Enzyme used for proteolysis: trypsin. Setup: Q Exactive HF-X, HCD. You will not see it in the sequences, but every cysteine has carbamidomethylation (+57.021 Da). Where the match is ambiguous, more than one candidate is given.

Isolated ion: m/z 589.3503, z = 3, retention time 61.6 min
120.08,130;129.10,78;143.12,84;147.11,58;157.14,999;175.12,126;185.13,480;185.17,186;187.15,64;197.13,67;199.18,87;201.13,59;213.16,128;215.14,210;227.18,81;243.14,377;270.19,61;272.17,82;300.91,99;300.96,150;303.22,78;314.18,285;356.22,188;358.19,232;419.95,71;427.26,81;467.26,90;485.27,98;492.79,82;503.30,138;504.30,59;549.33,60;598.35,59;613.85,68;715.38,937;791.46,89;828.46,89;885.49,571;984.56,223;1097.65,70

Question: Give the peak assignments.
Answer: y1 (175.12), y2 (303.22), y4 (503.30), y6 (715.38), y6(2+) (358.19), y7 (828.46), y8 (885.49), y9 (984.56), y9(2+) (492.79), y10 (1097.65), y10(2+) (549.33), y11(2+) (613.85), y14(2+) (791.46), b2 (185.13), b3 (314.18), b4 (427.26), a2 (157.14), int LV-CO (185.17), int LL-CO (199.18), int LV (213.16), int IE-CO (215.14), int LL (227.18), int IE (243.14), int LVG (270.19), int IEL (356.22), int ELLE (485.27)

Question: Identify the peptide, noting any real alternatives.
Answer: AIELLELVGIPDAEKR - 99%

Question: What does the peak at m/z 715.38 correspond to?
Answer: Assignment for m/z 715.38: y6, i.e. the last 6 residues (PDAEKR), charge 1+.

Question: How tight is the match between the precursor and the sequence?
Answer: That is an error of +17.3 ppm, since the calculated m/z is 589.3401.

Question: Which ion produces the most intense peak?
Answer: m/z 157.14 = a2; the first 2 residues (AI), charge 1+, minus CO.

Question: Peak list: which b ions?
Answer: b2, b3 and b4.